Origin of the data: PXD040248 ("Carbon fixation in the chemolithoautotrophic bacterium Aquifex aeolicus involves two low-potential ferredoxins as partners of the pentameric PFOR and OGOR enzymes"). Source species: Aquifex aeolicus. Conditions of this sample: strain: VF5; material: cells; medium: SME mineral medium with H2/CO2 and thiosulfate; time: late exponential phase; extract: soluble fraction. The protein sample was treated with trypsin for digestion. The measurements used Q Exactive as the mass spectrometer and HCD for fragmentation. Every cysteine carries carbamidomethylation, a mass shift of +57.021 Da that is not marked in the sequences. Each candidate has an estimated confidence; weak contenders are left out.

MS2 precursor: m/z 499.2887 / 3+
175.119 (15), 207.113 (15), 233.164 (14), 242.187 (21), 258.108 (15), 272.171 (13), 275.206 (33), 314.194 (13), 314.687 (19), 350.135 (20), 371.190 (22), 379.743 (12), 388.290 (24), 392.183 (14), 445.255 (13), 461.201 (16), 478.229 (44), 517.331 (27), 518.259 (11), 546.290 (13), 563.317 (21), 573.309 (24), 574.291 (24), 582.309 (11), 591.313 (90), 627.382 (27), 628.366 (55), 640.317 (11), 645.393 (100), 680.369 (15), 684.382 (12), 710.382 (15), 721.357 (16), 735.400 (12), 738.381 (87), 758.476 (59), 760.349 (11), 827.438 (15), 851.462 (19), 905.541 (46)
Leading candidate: KADYIFIQELKK (confidence 0.99)
Modified residues: none
Elemental formula: C71H114N16O19
Theoretical neutral mass: 1494.8446 Da
Precursor mass error: -0.2 ppm
Backbone bonds with an ion: 8 of 11
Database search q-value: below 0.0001
From protein: GMP synthase [glutamine-hydrolyzing] (guaA, O66601)
Neutral mass: 1494.844 Da
Stretches of unproven order: A2-Y4
Fragment annotation: 242.187 is internal LK | 258.108 is internal QE | 275.206 is y2 | 314.194 is y5-H2O²⁺ | 314.687 is y5-NH3²⁺ | 350.135 is internal ADY | 371.190 is internal IQE | 379.743 is y6²⁺ | 388.290 is y3 | 392.183 is internal DYI | 461.201 is b4-NH3 | 478.229 is b4 | 517.331 is y4 | 518.259 is internal FIQE | 563.317 is a5 | 573.309 is b5-H2O | 574.291 is b5-NH3 | 591.313 is b5 | 627.382 is y5-H2O | 628.366 is y5-NH3 | 645.393 is y5 | 684.382 is y11²⁺ | 710.382 is a6 | 721.357 is b6-NH3 | 738.381 is b6 | 758.476 is y6 | 851.462 is b7 | 905.541 is y7